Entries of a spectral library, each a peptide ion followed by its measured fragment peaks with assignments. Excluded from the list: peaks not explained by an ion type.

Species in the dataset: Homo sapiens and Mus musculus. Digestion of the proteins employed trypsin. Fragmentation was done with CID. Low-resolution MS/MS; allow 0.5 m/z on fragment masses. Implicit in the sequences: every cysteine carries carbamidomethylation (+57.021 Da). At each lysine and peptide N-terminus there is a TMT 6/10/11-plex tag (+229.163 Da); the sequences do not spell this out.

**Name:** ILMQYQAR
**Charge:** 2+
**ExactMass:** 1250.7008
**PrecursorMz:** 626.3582
MZ	Abund	Ion
315.26	37	a1
343.11	48	b1
456.31	49	b2
537.12	16	y4
587.17	37	b3
617.62	100	precursor-H2O^2
665.35	27	y5
698.26	9	b4-NH3
715.32	61	b4
716.27	12	b4 M+1
796.31	46	y6
797.31	15	y6 M+1
878.30	25	b5
909.34	98	y7
910.47	37	y7 M+1
1006.41	22	b6
1077.40	22	b7
1078.35	8	b7 M+1
$$$$
Probability correct: 99%

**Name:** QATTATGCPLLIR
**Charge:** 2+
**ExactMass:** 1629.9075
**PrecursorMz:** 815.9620
MZ	Abund	Ion
358.08	60	b1
384.13	11	y3-NH3
429.19	34	b2
430.07	14	b2 M+1
502.09	18	a3
514.02	12	y4
530.34	28	b3
594.27	8	y5-NH3
611.23	26	y5
631.17	28	b4
702.06	21	b5
807.09	100	precursor-H2O^2
828.48	29	y7
860.32	18	b7
929.53	57	y8
930.35	13	y8 M+1
983.46	8	y9-NH3
1000.53	16	y9
1020.31	77	b8
1101.37	58	y10
1102.36	22	y10 M+1
1202.37	43	y11
1203.32	26	y11 M+1
1273.33	57	y12
1274.43	46	y12 M+1
1343.35	22	b11
1456.45	29	b12
1457.31	14	b12 M+1
$$$$
Probability correct: 99%

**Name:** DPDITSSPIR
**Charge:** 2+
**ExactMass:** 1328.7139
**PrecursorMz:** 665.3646
MZ	Abund	Ion
345.08	72	b1
385.12	5	y3
472.14	9	y4
541.18	3	y5-H2O
557.13	88	b3
558.24	15	b3 M+1
643.22	9	y6-NH3
656.57	40	precursor-H2O^2
660.25	3	y6
771.43	5	b5
840.29	3	b6-H2O
858.36	5	b6
859.34	2	b6 M+1
945.34	17	b7
985.35	100	y9
986.37	41	y9 M+1
$$$$
Probability correct: 99%